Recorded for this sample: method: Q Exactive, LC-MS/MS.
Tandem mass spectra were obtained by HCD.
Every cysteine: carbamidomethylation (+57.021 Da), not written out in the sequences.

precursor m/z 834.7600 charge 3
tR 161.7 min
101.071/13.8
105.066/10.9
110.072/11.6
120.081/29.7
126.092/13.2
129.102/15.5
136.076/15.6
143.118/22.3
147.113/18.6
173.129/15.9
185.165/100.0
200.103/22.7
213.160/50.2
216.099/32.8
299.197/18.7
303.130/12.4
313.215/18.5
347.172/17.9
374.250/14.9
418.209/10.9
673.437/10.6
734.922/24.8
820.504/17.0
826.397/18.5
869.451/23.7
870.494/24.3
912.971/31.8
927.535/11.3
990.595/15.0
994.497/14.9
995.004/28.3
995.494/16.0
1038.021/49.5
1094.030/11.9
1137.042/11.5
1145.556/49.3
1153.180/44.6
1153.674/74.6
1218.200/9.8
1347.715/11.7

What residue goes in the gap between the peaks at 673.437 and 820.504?
Observed 147.067, residue mass 147.068, matched to phenylalanine (F).

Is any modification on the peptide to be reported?
No, nothing to report.

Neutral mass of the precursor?
The value is 2501.258 Da, the product of (m/z − 1.00728) and 3.

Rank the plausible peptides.
VISQSYSSTMANNEGLFSLVARK [0.99]

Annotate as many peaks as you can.
101.07  imm Q
120.08  imm F
129.10  y1-H2O+
136.08  imm Y
147.11  y1+
185.17  a2+
213.16  b2+
216.10  int. SQ
303.13  int. SQS
374.25  y3+
673.44  y6+
820.50  y7+
869.45  y16++
912.97  y17++
990.60  y9+
994.50  y18++
995.00  y18++ M+1
1038.02  y19++
1137.04  y21-NH3++
1145.56  y21++

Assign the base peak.
The identity of the m/z 185.165 peak is a2+: the first 2 residues (VI), charge 1+, minus CO.

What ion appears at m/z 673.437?
m/z 673.437 is assigned as y6+, that is, the last 6 residues (SLVARK), charge 1+.